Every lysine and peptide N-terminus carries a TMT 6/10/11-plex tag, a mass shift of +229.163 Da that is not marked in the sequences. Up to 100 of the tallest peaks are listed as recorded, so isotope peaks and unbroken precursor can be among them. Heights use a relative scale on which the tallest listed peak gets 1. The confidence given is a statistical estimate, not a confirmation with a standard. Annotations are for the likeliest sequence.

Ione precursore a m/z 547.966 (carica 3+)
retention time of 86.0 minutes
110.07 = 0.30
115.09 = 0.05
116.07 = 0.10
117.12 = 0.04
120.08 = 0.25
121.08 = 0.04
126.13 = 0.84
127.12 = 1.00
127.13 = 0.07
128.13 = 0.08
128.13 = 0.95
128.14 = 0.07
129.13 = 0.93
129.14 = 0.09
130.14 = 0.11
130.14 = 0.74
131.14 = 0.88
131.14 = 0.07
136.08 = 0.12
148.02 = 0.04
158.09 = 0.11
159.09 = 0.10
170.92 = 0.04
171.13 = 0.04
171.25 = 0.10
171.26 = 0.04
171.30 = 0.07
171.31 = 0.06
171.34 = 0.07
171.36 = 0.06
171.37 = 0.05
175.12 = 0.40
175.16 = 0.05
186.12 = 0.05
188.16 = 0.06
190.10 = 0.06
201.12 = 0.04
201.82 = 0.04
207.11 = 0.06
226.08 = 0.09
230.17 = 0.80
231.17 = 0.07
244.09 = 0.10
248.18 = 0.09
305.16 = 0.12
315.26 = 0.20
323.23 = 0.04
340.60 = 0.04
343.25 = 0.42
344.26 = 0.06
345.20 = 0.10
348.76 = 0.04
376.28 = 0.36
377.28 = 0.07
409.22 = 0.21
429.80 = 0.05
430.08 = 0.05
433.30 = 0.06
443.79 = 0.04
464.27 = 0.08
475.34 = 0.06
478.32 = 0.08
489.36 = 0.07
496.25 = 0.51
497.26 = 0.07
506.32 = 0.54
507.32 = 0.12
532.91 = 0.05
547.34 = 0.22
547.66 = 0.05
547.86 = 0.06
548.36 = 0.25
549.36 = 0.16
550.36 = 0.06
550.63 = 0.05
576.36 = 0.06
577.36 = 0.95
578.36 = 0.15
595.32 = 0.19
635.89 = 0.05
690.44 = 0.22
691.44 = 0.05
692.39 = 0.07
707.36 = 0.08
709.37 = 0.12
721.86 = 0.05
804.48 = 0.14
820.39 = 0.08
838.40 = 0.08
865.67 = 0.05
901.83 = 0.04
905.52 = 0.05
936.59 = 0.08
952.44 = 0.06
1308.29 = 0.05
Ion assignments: imm. F (120.08), imm. F M+1 (121.08), reporter (126.13), reporter (127.12), reporter (127.13), reporter (128.13), reporter (128.13), reporter (128.14), reporter (129.13), reporter (129.14), reporter (130.14), reporter (130.14), reporter (131.14), reporter (131.14), imm. Y (136.08), y1-NH3 (158.09), y1 (175.12), internal NE-H2O (226.08), whole tag (230.17), whole tag M+1 (231.17), internal NE (244.09), y2-NH3 (305.16), a1 (315.26), b1 (343.25), b1 M+1 (344.26), y3 (409.22), a2 (478.32), y4 (496.25), y4 M+1 (497.26), b2 (506.32), b2 M+1 (507.32), b3 (577.36), b3 M+1 (578.36), y5 (595.32), b4 (690.44), b4 M+1 (691.44), y6 (709.37), b5 (804.48), y7-H2O (820.39), y7 (838.40), y8 (952.44)
First choice: IYALNENVSSFR, confident, 99%
PTMs: only the fixed ones
Monoisotopic mass: 1640.8725 Da
Share of listed intensity explained: 75%
Source protein: UV radiation resistance-associated gene protein (UVRAG, Q9P2Y5)
Protein positions: 680-691
Organism: Homo sapiens
Measured neutral mass: 1640.876 Da
Order not fixed by the main ion series: S10-F11

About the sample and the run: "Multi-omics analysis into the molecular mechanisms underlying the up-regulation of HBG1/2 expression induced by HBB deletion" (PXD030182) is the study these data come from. Species sampled: Homo sapiens. Conditions of this sample: strain: HUDEP2; material: cells; mixed conditions: wild type and HBB knockout. The proteins had been digested by trypsin. Instrument and fragmentation method: LTQ Orbitrap, HCD.